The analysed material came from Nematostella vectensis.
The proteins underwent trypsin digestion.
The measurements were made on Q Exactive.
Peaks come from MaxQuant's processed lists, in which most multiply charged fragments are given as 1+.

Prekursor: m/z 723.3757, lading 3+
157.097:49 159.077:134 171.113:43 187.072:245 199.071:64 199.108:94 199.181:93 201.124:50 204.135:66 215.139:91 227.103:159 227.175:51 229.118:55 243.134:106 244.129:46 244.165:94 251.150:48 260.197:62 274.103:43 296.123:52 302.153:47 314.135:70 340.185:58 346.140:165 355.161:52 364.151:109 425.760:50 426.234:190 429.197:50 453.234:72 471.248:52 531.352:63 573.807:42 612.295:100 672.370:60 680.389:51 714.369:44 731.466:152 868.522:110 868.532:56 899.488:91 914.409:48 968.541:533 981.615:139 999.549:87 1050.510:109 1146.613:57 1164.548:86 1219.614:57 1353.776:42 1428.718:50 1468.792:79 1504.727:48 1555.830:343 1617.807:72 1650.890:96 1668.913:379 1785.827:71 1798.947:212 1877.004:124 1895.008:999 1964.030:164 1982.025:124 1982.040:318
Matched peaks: y2 260.197, y5 531.352, y7 731.466, y8 868.522, y9 981.615, y12 1353.776, y13 1468.792, y14 1555.830, y15 1668.913, y16^2 899.488, y17 1895.008, y18 1982.040, b2 187.072, b3 274.103, y8-H2O^2 425.760, y15-H2O 1650.890, y17-H2O 1877.004, y18-H2O 1964.030, a2 159.077, int(VA) 171.113, int(PE-CO) 199.108, int(LL-CO) 199.181, int(LS) 201.124, int(EL-CO) 215.139, int(PE) 227.103, int(LL) 227.175, int(DI) 229.118, int(EL) 243.134, int(KD) 244.129, int(IH) 251.150, int(ESP-H2O) 296.123, int(ESP) 314.135, int(PEL) 340.185
Possible identities: {"GESPELSDEKDIHTVASLLK": 0.99}
PTMs: none
Formula: C93H154N24O35
Calculated monoisotopic mass: 2167.1008 Da
Intensity explained: 61%
Cleavages seen: 12 of 19
Protein: Uncharacterized protein (NEMVEDRAFT_v1g79894, A7RFW5)
Protein positions: 173-192
Organism: Nematostella vectensis
Order taken from the database: G1-E2, E9-D11, T14-V15, A16-L18, L19-K20